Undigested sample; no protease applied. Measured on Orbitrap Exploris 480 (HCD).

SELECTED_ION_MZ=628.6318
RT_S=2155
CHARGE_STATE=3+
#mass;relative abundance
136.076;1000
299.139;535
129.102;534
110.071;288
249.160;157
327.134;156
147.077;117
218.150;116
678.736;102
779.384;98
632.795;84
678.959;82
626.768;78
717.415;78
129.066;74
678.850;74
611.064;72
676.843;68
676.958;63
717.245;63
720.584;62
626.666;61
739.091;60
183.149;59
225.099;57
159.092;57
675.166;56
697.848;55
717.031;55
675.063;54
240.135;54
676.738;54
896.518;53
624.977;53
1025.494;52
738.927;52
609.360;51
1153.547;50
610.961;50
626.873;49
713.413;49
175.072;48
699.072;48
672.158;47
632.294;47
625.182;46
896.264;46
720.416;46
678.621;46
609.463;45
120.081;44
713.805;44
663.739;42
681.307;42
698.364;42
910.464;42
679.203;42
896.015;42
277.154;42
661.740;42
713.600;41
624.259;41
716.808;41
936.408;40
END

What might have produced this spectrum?
YYYIQQDTKGDYQKA (99%)

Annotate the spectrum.
mz,ion
136.076,imm. Y
299.139,a2+
327.134,b2+
218.150,y2+
779.384,y13++
632.795,y11-NH3++
697.848,y12++
1025.494,y9+
1153.547,y10+
632.294,y11-H2O++
910.464,y8+

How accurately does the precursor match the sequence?
Against the calculated m/z of 628.6319, the error is -0.1 ppm.

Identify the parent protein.
Annexin A2 (ANXA2, P07355, Homo sapiens), residues 316 to 330 (not unique: other genes encoding it, 1).

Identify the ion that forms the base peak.
The peak at m/z 136.076 comes from imm. Y, that is, the immonium ion of tyrosine.